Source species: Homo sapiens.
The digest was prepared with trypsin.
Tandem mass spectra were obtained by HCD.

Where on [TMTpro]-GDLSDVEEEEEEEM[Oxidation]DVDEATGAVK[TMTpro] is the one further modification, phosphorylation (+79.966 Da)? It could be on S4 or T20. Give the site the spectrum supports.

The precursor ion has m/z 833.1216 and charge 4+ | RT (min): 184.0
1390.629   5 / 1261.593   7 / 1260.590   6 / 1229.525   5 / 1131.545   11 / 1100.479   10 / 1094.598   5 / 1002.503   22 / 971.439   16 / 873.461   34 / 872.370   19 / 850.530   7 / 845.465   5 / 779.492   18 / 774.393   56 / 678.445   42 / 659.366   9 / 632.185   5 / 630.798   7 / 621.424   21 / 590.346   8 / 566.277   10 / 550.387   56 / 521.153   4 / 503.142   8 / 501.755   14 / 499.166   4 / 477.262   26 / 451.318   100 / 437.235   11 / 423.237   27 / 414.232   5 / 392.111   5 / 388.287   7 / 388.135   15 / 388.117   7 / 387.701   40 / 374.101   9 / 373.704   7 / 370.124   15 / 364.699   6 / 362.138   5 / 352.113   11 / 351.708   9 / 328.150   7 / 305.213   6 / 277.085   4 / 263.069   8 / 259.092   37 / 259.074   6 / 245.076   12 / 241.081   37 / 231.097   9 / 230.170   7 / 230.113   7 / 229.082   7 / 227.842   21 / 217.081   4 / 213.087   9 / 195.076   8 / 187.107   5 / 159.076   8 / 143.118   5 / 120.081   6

The site of modification is S4; the peptide is [TMTpro]-GDLS[Phospho]DVEEEEEEEM[Oxidation]DVDEATGAVK[TMTpro]. Fits S4, not T20: y5 at 779.492, b5 at 872.370 and b6 at 971.439.

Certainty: 0.99
Fragment matches: 451.318 (y1), 550.387 (y2), 774.393 (b5-H3PO4), 678.445 (y4), 241.081 (internal-EE-H2O), 259.092 (internal-EE), 873.461 (b6-H3PO4), 477.262 (b2), 1002.503 (b7-H3PO4), 621.424 (y3), 872.370 (b5), 779.492 (y5), 971.439 (b6), 370.124 (internal-EEE-H2O), 388.135 (internal-EEE), 245.076 (internal-DE), 1131.545 (b8-H3PO4), 1100.479 (b7), 374.101 (internal-EM[Oxidation]D-H2O), 231.097 (internal-EE-CO), 659.366 (b4-H3PO4), 263.069 (internal-M[Oxidation]D), 159.076 (internal-TG), 590.346 (b3), 230.113 (internal-ATG), 850.530 (y6), 1261.593 (b9-H3PO4 M+1), 305.213 (tag ion), 1260.590 (b9-H3PO4), 259.074 (internal-EM[Oxidation]-H2O), 392.111 (internal-EM[Oxidation]D), 1094.598 (y8), 1229.525 (b8), 362.138 (internal-M[Oxidation]DV), 521.153 (internal-EEM[Oxidation]D), 277.085 (internal-EM[Oxidation]), 217.081 (internal-DE-CO)